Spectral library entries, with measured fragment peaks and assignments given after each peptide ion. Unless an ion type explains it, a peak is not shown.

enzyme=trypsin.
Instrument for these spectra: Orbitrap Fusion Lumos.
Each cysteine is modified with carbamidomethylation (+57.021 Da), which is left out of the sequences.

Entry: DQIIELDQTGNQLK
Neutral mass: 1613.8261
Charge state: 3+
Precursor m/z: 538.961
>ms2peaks
> 244.093 999 (b2)
> 559.319 683 (y5)
> 660.370 403 (y6)
> 357.179 281 (b3)
> 86.098 198 (immonium L/I)
> 470.268 198 (b4)
> 771.398 178 (y7-NH3)
> 226.077 133 (b2-H2O)
> 227.066 130 (b2-NH3)
> 885.457 126 (y8-H2O)
> 788.406 125 (y7)
> 260.191 103 (y2)
> 599.305 92 (b5)
> 147.111 86 (y1)
> 712.399 86 (b6)
> 340.139 80 (b3-NH3)
> 84.044 75 (immonium E-H2O)
> 502.304 75 (y4)
> 88.038 75 (a1)
> 1127.525 74 (y10-H2O)
> 413.220 74 (internal GNQL)
> 388.251 69 (y3)
> 401.176 66 (internal QTGN)
> 582.273 64 (b5-NH3)
> 999.545 63 (y9-NH3)
> 695.371 63 (b6-NH3)
Estimated confidence: 99%